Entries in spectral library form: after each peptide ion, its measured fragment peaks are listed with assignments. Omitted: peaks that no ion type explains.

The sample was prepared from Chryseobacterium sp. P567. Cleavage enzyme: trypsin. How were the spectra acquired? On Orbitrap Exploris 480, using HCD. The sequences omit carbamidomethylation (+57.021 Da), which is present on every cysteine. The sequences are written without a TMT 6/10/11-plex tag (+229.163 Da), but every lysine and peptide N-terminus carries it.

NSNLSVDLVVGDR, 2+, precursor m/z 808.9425
112.087	7	immonium R-NH3
158.092	10	y(1)-NH3
175.119	79	y(1)
230.170	43	whole tag
302.134	6	internal-SVD
316.218	9	a(1)
330.141	12	y(3)-NH3
344.213	28	b(1)
347.166	7	y(3)
403.251	7	a(2)
429.209	12	y(4)-NH3
431.246	14	b(2)
446.237	10	y(4)
517.289	7	a(3)
545.288	28	b(3)
658.386	100	y(6)
745.405	24	b(5)
773.416	11	y(7)
799.937	20	precursor-H2O^2+
800.430	44	precursor-NH3^2+
844.472	11	b(6)
872.483	7	y(8)
942.469	8	b(7)-NH3
959.502	99	b(7)
1072.589	40	b(8)
1171.651	26	b(9)
1186.638	13	y(11)
1270.730	7	b(10)
1273.676	24	y(12)
1442.757	19	b(12)
ID confidence: secure, 98%

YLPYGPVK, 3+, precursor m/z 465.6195
136.076	2	immonium Y
155.081	13	internal-GP
169.133	13	internal-PV-CO
197.128	3	internal-PV
230.170	15	whole tag
233.128	3	internal-PY-CO
261.123	1	internal-PY
286.702	16	y(3)^2+
315.213	1	y(4)^2+
318.145	2	internal-PYG
365.239	6	a(1)
376.276	58	y(1)
393.233	32	b(1)
475.344	36	y(2)
478.322	8	a(2)
506.317	100	b(2)
572.396	19	y(3)
603.370	4	b(3)
629.418	22	y(4)
738.438	8	a(4)
766.432	8	b(4)
792.480	4	y(5)
795.458	1	a(5)
823.454	11	b(5)
ID confidence: secure, 99%

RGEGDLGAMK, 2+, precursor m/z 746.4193
230.170	77	whole tag
376.275	46	y(1)
386.272	29	b(1)
507.316	11	y(2)
572.336	27	b(3)
578.353	9	y(3)
635.373	11	y(4)
727.358	22	b(5)-NH3
737.915	96	precursor-NH3^2+
744.383	100	b(5)
748.458	78	y(5)
920.507	9	y(7)
1088.566	8	y(9)-H2O
1106.570	15	y(9)
ID confidence: secure, 99%

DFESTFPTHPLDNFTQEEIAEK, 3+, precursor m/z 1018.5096
110.071	100	immonium H
120.081	19	immonium F
230.170	20	whole tag
326.171	11	internal-PLD
345.197	12	b(1)
376.275	28	y(1)
440.214	9	internal-PLDN
505.318	20	y(2)
576.355	41	y(3)
621.307	16	b(3)
637.305	10	b(9)-H2O^2+
646.311	15	b(9)^2+
689.439	24	y(4)
708.339	12	b(4)
791.376	14	b(5)-H2O
808.892	16	b(12)^2+
809.388	46	b(5)
818.480	22	y(5)
865.913	13	b(13)^2+
881.955	9	y(13)^2+
928.462	12	a(6)
938.444	16	b(6)-H2O
941.480	7	y(14)-H2O^2+
947.524	22	y(6)
956.454	66	b(6)
1012.837	9	precursor-NH3^3+
1075.585	17	y(7)
1136.545	18	b(8)-H2O
1154.556	37	b(8)
1176.630	26	y(8)
1263.619	12	a(9)
1291.614	21	b(9)
1323.699	8	y(9)
1437.741	11	y(10)
1552.766	9	y(11)
1762.904	16	y(13)
ID confidence: secure, 99%

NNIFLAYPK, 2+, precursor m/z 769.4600
136.076	4	immonium Y
230.170	37	whole tag
261.160	3	internal-IF
316.221	4	a(1)
332.197	3	internal-FLA
344.213	15	b(1)
376.276	13	y(1)
430.261	8	a(2)
458.256	34	b(2)
473.328	100	y(2)
543.345	22	a(3)
571.340	33	b(3)
636.392	26	y(3)
690.413	6	a(4)
707.429	21	y(4)
718.408	38	b(4)
760.947	18	precursor-NH3^2+
803.496	5	a(5)
820.512	14	y(5)
831.491	35	b(5)
874.533	3	a(6)
885.503	3	b(6)-NH3
902.528	51	b(6)
967.581	19	y(6)
1037.596	8	a(7)
1065.592	26	b(7)
1080.664	3	y(7)
1194.707	3	y(8)
ID confidence: secure, 99%